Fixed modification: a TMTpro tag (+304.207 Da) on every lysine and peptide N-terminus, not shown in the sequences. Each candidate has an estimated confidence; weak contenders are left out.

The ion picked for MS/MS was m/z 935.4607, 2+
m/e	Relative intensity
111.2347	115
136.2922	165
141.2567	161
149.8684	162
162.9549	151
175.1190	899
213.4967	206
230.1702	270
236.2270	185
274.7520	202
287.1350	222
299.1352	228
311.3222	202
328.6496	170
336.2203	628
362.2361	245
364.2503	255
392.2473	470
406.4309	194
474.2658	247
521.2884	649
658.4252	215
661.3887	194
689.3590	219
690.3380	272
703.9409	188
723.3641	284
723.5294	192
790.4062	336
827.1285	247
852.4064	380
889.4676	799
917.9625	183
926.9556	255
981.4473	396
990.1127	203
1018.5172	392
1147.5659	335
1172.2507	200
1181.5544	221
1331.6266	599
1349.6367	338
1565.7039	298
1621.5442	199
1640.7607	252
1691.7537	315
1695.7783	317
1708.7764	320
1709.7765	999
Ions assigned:
| m/z | ion |
|---|---|
| 175.1190 | y1 |
| 287.1350 | y2-NH3 |
| 364.2503 | a1 |
| 392.2473 | b1 |
| 474.2658 | y4 |
| 521.2884 | b2 |
| 689.3590 | y6 |
| 723.3641 | b3 |
| 790.4062 | y7 |
| 852.4064 | b4 |
| 889.4676 | y8 |
| 926.9556 | p-NH3 2+ |
| 981.4473 | b5 |
| 1018.5172 | y9 |
| 1147.5659 | y10 |
| 1181.5544 | b7 |
| 1331.6266 | y11-H2O |
| 1349.6367 | y11 |
Matches:
1) SEW(ox)EEVTNTAVER | fairly confident
Mods: oxidation on W3
Chemical formula: C73[13C]7H125N19[15N]2O30
Error: -0.4 ppm
Bond coverage: 9 of 12
Protein match: Titin (Ttn, A2ASS6)
Measured neutral mass: 1868.907 Da

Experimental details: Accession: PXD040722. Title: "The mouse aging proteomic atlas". Species sampled: Mus musculus. Experimental condition: strain: C57BL/6J; genotype: wild type; mixed in run: ages 6, 15, 24 and 30 months. Proteins were cut into peptides with trypsin. These spectra were measured on Orbitrap Fusion Lumos.